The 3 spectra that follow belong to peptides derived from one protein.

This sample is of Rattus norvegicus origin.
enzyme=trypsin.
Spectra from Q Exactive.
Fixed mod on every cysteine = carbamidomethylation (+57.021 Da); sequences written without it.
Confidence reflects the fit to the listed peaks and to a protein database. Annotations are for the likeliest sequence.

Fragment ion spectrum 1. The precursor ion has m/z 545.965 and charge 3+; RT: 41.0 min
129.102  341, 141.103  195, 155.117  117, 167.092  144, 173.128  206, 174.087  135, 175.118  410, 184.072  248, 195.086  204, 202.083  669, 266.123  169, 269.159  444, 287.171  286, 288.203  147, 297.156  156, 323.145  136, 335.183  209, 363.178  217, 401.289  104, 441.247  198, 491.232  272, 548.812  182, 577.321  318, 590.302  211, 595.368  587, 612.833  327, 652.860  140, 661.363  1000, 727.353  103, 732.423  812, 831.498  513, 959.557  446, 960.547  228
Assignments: 175.12 is y1, 288.20 is y2, 401.29 is y3, 595.37 is y5, 732.42 is y6, 831.50 is y7, 959.56 is y8, 548.81 is y9 2+, 577.32 is y10 2+, 612.83 is y11 2+, 661.36 is y12 2+, 202.08 is b3, 652.86 is y12-NH3 2+, 184.07 is b3-H2O, 297.16 is b4-H2O, 174.09 is a3, 167.09 is internal GH-CO, 195.09 is internal GH, 266.12 is internal HQ, 323.15 is internal GHQ, 363.18 is internal PAGH, 590.30 is internal PAGHQV
First choice: GGSLPAGHQVHGHILR (0.99)

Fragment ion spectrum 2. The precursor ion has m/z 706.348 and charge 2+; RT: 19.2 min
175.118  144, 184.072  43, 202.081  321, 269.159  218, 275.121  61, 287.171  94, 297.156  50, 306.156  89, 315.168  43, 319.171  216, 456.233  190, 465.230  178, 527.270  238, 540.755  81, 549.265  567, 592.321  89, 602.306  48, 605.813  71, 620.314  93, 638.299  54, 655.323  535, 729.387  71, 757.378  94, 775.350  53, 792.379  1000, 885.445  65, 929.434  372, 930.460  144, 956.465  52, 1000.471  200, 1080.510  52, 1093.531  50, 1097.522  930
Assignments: 175.12 is y1, 319.17 is y3, 456.23 is y4, 527.27 is y5, 655.32 is y6, 792.38 is y7, 929.43 is y8, 465.23 is y8 2+, 1000.47 is y9, 1097.52 is y10, 549.27 is y10 2+, 605.81 is y11 2+, 202.08 is b3, 315.17 is b4, 620.31 is b7, 757.38 is b8, 885.45 is b9, 956.47 is b10, 1093.53 is b11, 638.30 is y6-NH3, 775.35 is y7-NH3, 1080.51 is y10-NH3, 540.76 is y10-NH3 2+, 184.07 is b3-H2O, 297.16 is b4-H2O, 602.31 is b7-H2O, 287.17 is a4, 592.32 is a7, 275.12 is internal HH, 306.16 is internal PAH
First choice: GGSLPAHHQAHGSR (0.99)

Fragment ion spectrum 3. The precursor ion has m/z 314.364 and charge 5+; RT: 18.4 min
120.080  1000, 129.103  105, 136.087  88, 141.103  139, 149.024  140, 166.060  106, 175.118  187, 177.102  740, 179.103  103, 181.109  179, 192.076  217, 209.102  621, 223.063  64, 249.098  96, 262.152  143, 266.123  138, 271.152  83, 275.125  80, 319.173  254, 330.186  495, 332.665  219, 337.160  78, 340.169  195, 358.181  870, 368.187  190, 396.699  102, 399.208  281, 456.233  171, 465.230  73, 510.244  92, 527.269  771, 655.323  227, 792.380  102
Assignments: 175.12 is y1, 262.15 is y2, 319.17 is y3, 456.23 is y4, 527.27 is y5, 655.32 is y6, 792.38 is y7, 396.70 is y7 2+, 465.23 is y8 2+, 271.15 is b3, 358.18 is b4, 510.24 is y5-NH3, 340.17 is b4-H2O, 330.19 is a4, 266.12 is internal AHG, 337.16 is internal HQA
First choice: RGGSLPAHHQAHGSR (0.99)

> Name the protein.
Heparan sulfate proteoglycan 2 (Hspg2, F1LTJ5).